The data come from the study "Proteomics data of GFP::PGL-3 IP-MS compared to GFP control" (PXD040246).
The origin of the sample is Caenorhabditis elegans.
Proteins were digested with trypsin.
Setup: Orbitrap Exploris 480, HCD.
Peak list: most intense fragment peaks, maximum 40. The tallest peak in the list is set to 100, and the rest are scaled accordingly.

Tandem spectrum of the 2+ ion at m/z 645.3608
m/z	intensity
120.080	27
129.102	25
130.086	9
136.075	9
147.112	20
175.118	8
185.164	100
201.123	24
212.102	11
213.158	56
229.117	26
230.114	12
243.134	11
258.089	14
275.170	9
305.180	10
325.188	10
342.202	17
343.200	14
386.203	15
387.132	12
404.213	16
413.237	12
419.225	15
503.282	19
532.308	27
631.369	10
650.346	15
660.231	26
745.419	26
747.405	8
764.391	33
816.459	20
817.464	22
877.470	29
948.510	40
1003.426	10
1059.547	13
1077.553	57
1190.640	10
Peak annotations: 147.112 is y1, 275.170 is y2, 404.213 is y3, 503.282 is y4, 650.346 is y5, 764.391 is y6, 877.470 is y7, 948.510 is y8, 1077.553 is y9, 1190.640 is y10, 213.158 is b2, 342.202 is b3, 413.237 is b4, 129.102 is y1-H2O, 130.086 is y1-NH3, 386.203 is y3-H2O, 1059.547 is y9-H2O, 185.164 is a2, 201.123 is internal VE-CO, 229.117 is internal VE, 243.134 is internal LE, 120.080 is immonium F
Match: VLEALNFVEQK
Assignment confidence: very strong, 99%
Modified residues: none
Elemental formula: C59H96N14O18
Monoisotopic mass: 1288.7027 Da
Mass error: +3.4 ppm
Share of listed intensity explained: 69%
Source protein: Helicase SKI2W (skih-2, Q19103)
Stretches of unproven order: none